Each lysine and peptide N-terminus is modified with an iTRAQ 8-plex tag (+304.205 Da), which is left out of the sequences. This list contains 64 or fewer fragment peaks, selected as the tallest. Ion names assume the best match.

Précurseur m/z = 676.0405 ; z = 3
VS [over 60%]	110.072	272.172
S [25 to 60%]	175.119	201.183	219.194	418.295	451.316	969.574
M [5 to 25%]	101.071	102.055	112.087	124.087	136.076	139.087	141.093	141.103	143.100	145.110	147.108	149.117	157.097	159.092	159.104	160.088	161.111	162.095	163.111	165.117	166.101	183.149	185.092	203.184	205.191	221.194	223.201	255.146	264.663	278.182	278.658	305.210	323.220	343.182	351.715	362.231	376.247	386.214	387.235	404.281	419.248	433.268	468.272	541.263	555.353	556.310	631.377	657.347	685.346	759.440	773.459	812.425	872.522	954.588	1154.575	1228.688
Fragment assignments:
110.072 → immonium H
175.119 → y1
969.574 → y8
305.210 → whole tag
419.248 → b2
343.182 → b4(2+)
102.055 → immonium E
872.522 → y7
759.440 → y6
556.310 → b3
1228.688 → y11
278.658 → b3(2+)
685.346 → b4
101.071 → immonium Q
362.231 → b1
631.377 → y5
112.087 → immonium R-NH3
Proposed peptide: GGHELGTTPLQELTLR
Estimated probability: 0.90
Close rivals: IHFAVPSSAPTNLDPR (confidence 0.05)
The fragments do not clearly separate these candidates.
Modified residues: only the fixed ones
Molecular formula: C81[13C]7H148N25[15N]O28
Calculated monoisotopic mass: 2025.1162 Da
Precursor error: -8.1 ppm
Share of listed intensity explained: 31%
Cleavages seen: 10 of 15
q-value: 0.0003
Measured neutral mass: 2025.100 Da
Residues whose order the peaks leave open: G6-T8, E12-L15

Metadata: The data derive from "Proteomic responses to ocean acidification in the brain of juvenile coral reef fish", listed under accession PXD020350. The sample was prepared from Acanthochromis polyacanthus. Experimental condition: material: whole brain; time: juvenile, 5 weeks old; extract: protein, tryptic peptides, SCX fractionated; mixed channels: control and elevated CO2 (short-term, long-term, inter-generational) for sensitive and tolerant parental phenotypes. Proteins were digested with trypsin. The instrument was Q Exactive HF.